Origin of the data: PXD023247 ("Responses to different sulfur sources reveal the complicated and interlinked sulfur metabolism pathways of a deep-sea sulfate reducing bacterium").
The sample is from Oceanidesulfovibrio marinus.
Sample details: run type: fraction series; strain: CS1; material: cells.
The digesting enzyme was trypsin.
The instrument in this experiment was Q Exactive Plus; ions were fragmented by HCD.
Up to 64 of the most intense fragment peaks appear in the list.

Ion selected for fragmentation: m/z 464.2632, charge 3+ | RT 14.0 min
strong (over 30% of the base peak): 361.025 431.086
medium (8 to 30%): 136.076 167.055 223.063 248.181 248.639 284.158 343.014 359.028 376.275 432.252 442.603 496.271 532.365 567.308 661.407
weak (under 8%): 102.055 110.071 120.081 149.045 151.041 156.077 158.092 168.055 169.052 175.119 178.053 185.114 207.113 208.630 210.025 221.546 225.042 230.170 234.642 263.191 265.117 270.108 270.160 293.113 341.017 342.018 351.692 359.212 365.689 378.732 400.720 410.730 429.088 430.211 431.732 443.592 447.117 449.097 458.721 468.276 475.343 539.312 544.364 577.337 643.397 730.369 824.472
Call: (+229.16)-SEHFEGVK(+229.16)
Reliability: 95%
Also possible: -
Modified residues: a TMT 6/10/11-plex tag on the N-terminus and a TMT 6/10/11-plex tag on K8; Theoretical neutral mass: 1389.7658 Da; Intensity explained: 17%; Source protein: Universal stress protein (DQK91_14600, A0A6P1ZEU8); Location: 77-84; Protein's organism: Oceanidesulfovibrio marinus; Measured neutral mass: 1389.768 Da; Peptide ends: one end was not made by the enzyme; Stretches of unproven order: S1-F4
Peak annotations: E immonium = 102.055, H immonium = 110.071, F immonium = 120.081, cleaved tag = 230.170, b4(2+) = 365.689, y1 = 376.275, b5(2+) = 430.211, b6(2+) = 458.721, y2 = 475.343, y3 = 532.365, y4-18 = 643.397, y4 = 661.407, b4 = 730.369